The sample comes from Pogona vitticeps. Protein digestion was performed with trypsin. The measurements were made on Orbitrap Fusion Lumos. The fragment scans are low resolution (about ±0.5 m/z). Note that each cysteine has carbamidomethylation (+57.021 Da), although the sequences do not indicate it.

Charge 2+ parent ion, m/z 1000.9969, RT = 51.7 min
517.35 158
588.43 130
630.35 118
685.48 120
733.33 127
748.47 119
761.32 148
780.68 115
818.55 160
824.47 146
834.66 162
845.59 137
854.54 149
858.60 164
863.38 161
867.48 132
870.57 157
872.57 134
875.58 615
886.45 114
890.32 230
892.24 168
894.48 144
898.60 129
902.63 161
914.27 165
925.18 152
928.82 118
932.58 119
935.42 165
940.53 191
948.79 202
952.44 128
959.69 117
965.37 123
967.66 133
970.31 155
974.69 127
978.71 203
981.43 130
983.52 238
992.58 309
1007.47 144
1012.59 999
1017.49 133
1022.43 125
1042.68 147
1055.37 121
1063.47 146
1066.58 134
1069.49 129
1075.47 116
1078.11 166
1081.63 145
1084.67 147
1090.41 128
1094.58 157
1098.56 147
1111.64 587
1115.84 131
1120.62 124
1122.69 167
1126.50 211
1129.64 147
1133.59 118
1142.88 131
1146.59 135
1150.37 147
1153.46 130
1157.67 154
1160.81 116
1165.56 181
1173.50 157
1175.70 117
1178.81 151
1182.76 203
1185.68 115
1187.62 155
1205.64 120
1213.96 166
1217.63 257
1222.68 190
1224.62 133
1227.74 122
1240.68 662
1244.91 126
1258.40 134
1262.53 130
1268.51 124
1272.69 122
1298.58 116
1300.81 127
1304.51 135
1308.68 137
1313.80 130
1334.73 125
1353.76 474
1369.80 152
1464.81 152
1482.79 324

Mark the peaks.
517.35: y4
588.43: y5 +A
818.55: y7 +TE
875.58: y8 +G
1012.59: y9 +H
1111.64: y10 +V
1240.68: y11 +E
1353.76: y12 +L
1482.79: y13 +E
761.32: b7
890.32: b8 +E
1126.50: b10 +VH
1094.58: y10-NH3
1222.68: y11-H2O
1464.81: y13-H2O
1165.56: b11-H2O
733.33: a7

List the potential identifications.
{"MSGGWELEVHGTEAKLTR": "firm, 99%"}

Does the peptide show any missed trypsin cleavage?
1 altogether: after K15.

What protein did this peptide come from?
Complement component 1 Q subcomponent-binding protein, mitochondrial (C1QBP, A0A6J0T656), residues 112 to 129.